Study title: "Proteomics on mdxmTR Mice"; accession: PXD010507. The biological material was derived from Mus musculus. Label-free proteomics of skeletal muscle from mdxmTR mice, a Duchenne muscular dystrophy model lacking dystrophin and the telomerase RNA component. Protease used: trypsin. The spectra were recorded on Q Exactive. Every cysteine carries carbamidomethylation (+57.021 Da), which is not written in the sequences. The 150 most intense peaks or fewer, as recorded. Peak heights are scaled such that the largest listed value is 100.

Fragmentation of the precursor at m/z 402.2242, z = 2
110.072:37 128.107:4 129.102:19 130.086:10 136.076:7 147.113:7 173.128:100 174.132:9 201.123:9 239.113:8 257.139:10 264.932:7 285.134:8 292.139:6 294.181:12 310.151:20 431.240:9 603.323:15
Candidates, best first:
1. SLATHFK	probable
Bond coverage: 4 of 6
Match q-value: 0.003
Taxon: Mus musculus
Order taken from the database: S1-L2, A3-T4
Fragment ions: 173.128 is a2, 110.072 is immonium H, 310.151 is internal ATH, 129.102 is y1-H2O, 603.323 is y5, 294.181 is y2, 130.086 is y1-NH3, 257.139 is internal HF-CO, 431.240 is y3, 174.132 is a2 isotope, 201.123 is b2, 285.134 is internal HF, 239.113 is internal TH, 147.113 is y1, 292.139 is internal ATH-H2O